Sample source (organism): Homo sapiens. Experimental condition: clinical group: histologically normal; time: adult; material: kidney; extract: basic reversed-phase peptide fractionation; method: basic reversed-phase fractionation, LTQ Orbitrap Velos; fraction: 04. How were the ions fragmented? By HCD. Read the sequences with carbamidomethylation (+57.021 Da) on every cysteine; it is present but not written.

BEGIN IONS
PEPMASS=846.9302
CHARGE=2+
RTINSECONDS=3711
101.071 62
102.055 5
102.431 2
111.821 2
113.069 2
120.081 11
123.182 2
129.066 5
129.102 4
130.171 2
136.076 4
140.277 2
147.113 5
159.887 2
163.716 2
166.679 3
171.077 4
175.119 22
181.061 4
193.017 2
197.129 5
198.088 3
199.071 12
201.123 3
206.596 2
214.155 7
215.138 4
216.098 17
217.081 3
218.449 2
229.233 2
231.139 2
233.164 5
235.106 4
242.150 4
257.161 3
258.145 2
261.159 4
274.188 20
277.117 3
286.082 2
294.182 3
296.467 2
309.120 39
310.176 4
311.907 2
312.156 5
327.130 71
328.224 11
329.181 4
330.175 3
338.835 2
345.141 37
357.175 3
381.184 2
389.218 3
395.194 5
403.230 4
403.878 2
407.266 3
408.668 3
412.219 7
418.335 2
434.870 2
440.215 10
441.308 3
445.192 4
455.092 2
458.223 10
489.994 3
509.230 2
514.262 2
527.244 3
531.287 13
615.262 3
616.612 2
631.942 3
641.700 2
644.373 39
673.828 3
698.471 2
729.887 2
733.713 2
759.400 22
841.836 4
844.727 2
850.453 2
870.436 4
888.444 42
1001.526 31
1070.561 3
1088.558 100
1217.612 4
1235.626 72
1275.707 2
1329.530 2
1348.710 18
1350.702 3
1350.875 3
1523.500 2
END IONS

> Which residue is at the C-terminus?
Arginine, i.e. R.

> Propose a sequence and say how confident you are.
ESQLFSIEDIQEVR, probability 0.99

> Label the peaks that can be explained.
101.071 imm(Q); 102.055 a1; 120.081 imm(F); 175.119 y1; 198.088 int. SQ-H2O; 199.071 b2-H2O; 201.123 int. SI; 214.155 int. QL-CO; 216.098 int. SQ; 217.081 b2; 233.164 int. LF-CO; 235.106 int. FS; 242.150 int. QL; 257.161 y2-NH3; 261.159 int. LF; 274.188 y2; 327.130 b3-H2O; 329.181 int. SQL; 345.141 b3; 357.175 int. DIQ; 389.218 int. QLF; 403.230 y3; 440.215 b4-H2O; 445.192 int. SIED; 458.223 b4; 514.262 y4-NH3; 531.287 y4; 644.373 y5; 729.887 y12-H2O++; 759.400 y6; 870.436 y7-H2O; 888.444 y7; 1001.526 y8; 1088.558 y9; 1217.612 y10-H2O; 1235.626 y10; 1348.710 y11

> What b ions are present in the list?
b2, b3 and b4.

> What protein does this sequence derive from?
1-phosphatidylinositol 4,5-bisphosphate phosphodiesterase delta-1 (PLCD1, P51178), residues 63 to 76.